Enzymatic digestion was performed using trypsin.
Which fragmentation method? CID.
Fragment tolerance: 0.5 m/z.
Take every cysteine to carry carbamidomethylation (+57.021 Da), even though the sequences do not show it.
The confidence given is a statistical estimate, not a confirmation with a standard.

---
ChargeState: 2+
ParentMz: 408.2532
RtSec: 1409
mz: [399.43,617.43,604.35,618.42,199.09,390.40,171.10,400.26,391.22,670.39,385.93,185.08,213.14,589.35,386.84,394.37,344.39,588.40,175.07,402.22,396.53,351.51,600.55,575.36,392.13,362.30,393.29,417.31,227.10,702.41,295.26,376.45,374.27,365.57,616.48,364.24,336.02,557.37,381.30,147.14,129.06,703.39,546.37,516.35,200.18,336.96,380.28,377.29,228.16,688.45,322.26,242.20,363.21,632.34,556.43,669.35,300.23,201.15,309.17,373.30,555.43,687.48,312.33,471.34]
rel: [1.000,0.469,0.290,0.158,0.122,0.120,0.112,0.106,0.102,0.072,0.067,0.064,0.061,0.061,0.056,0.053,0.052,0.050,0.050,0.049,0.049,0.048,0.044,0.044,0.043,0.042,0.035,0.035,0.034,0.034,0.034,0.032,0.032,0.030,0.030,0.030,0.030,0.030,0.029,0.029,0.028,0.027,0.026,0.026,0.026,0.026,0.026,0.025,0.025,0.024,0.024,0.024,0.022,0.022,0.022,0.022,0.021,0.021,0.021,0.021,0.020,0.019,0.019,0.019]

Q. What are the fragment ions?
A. {"147.14": "y1", "417.31": "y4", "516.35": "y5", "617.43": "y6", "199.09": "b2", "300.23": "b3", "555.43": "b6", "669.35": "b7", "381.30": "b4-H2O", "171.10": "a2", "399.43": "parent-H2O^2", "618.42": "y6 iso1"}

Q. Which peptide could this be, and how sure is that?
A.
1. VVTVGVNK (fairly confident, 95%)

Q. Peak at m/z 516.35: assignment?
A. Assignment for m/z 516.35: y5, i.e. the last 5 residues (VGVNK), charge 1+.

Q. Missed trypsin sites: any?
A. No missed cleavages.

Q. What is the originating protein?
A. Uncharacterized protease YoaZ (yoaZ, O34947), residues 41 to 48.